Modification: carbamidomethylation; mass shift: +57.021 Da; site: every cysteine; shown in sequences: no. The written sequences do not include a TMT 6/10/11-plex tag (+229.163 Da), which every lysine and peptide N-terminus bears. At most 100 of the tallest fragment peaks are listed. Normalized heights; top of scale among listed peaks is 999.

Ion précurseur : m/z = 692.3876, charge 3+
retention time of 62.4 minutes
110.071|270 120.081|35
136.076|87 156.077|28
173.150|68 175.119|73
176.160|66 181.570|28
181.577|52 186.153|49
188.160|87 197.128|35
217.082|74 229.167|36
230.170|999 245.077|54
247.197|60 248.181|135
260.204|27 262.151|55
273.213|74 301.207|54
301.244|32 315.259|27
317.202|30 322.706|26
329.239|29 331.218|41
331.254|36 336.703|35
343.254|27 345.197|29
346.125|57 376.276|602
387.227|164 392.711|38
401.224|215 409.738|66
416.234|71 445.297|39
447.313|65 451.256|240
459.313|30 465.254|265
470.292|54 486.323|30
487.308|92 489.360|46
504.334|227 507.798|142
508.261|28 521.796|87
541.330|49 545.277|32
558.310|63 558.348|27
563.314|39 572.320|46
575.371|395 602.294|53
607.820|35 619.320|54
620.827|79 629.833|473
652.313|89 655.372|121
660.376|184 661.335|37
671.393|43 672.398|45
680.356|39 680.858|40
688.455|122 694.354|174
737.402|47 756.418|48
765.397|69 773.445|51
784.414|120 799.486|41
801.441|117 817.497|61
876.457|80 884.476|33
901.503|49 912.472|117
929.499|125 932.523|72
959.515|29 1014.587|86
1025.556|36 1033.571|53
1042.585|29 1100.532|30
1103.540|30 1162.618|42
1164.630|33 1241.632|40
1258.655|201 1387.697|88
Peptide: TRANEQLTDELAQK
P(correct): 0.99
Other possibilities: none
Elemental formula: C82[13C]8H153N23[15N]2O30
Calculated mass: 2074.1424 Da
Intensity explained: 61%
Backbone bonds with an ion: 11 of 13
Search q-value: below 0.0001
Stretches of unproven order: R2-N4
Fragment annotation:
int. TD: 217.082
intact tag: 230.170
int. DE: 245.077
b1: 331.218
b4²⁺: 336.703
int. TDE: 346.125
y1: 376.276
b5-NH3²⁺: 392.711
b5²⁺: 401.224
b6²⁺: 465.254
b2-NH3: 470.292
y2-H2O: 486.323
y2-NH3: 487.308
y2: 504.334
b7²⁺: 521.796
b3-NH3: 541.330
b8-H2O²⁺: 563.314
b8²⁺: 572.320
y3: 575.371
b9-H2O²⁺: 620.827
b9²⁺: 629.833
b4-NH3: 655.372
b4: 672.398
y4: 688.455
b10²⁺: 694.354
a5: 773.445
b5-NH3: 784.414
y5-H2O: 799.486
b5: 801.441
y5: 817.497
a6: 901.503
b6-NH3: 912.472
b6: 929.499
y6: 932.523
a7: 1014.587
b7-NH3: 1025.556
y7: 1033.571
b7: 1042.585
b9-NH3: 1241.632
b9: 1258.655
b10: 1387.697

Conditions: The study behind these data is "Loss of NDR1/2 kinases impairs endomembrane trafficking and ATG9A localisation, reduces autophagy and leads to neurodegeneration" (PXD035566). The sample was prepared from Mus musculus. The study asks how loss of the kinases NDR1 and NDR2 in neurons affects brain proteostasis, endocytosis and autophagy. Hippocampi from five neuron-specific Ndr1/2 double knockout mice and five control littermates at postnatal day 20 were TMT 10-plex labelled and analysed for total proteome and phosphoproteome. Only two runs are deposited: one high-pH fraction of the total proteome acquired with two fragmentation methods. Recorded for this sample: strain: C57BL/6J background; material: hippocampus; time: postnatal day 20; extract: total proteome (phospho-enrichment flow-through), high-pH reversed-phase fraction; tmt mix: 5 control and 5 Ndr1/2 double knockout hippocampi; fraction: high-pH fraction 4. For digestion, trypsin was used. Fragment spectra were generated by HCD and measured on Orbitrap Eclipse.